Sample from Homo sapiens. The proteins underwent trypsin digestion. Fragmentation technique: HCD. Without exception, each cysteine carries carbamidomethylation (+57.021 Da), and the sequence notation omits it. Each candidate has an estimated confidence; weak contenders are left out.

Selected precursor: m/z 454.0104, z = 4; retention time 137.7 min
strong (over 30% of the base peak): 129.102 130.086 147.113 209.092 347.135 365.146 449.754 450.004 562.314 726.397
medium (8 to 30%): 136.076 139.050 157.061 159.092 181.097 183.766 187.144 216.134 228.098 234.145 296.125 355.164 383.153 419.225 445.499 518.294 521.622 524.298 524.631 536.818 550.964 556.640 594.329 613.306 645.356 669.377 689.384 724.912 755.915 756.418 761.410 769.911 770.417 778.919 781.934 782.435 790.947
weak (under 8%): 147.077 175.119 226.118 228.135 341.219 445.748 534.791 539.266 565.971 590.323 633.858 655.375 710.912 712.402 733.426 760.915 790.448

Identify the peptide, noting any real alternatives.
#1 KNNLRDWLRVVANSK [high, 99%]

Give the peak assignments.
y1-H2O: 129.102
y1-NH3: 130.086
y1: 147.113
Imm-W: 159.092
y2-H2O: 216.134
b2-NH3: 226.118
y2: 234.145
y4: 419.225
p-NH3^4: 449.754
p-NH3^4+i: 450.004
y5: 518.294
y13^3: 524.298
y13^3+i: 524.631
y9^2: 536.818
y14^3: 562.314
b9-NH3^2: 590.323
y10^2: 594.329
b12-NH3^2: 724.912
b12^2: 733.426
b13-NH3^2: 781.934
b13-NH3^2+i: 782.435
b13^2: 790.448

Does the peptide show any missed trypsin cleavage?
Count: 3. Location: after K1, R5 and R9.

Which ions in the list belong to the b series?
b12 and b13.

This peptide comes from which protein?
Large ribosomal subunit protein eL22 (RPL22, P35268), residues 93 to 107.

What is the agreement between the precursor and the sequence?
The error is +0.4 ppm, given a calculated m/z of 454.0102.